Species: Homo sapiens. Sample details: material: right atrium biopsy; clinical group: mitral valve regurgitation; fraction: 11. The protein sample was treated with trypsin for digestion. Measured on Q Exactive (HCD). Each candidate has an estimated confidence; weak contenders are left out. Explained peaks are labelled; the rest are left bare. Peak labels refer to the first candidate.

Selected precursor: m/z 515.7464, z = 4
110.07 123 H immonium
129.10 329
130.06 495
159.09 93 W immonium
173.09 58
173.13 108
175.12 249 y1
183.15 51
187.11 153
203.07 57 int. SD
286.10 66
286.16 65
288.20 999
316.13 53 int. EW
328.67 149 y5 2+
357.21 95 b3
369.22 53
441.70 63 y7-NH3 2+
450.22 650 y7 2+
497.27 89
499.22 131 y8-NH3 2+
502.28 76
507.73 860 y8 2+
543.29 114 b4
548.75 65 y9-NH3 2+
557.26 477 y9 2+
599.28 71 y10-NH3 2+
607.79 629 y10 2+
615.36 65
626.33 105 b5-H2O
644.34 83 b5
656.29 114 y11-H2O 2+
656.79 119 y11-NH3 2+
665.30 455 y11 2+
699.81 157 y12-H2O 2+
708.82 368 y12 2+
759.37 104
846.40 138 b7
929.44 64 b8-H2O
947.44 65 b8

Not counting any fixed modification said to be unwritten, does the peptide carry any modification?
The answer is no.

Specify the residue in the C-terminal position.
Arginine (R)

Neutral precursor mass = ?
It is 2058.956 Da, since (m/z − 1.00728) × 4 gives that value.

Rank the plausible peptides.
* KVEWTSDTVDNEHMGRR (0.99)

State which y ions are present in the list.
y1, y5, y7, y8, y9, y10, y11 and y12.

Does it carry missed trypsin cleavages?
2, C-terminal to K1 and R16.

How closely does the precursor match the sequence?
Calc. m/z 515.7458, error +1.1 ppm.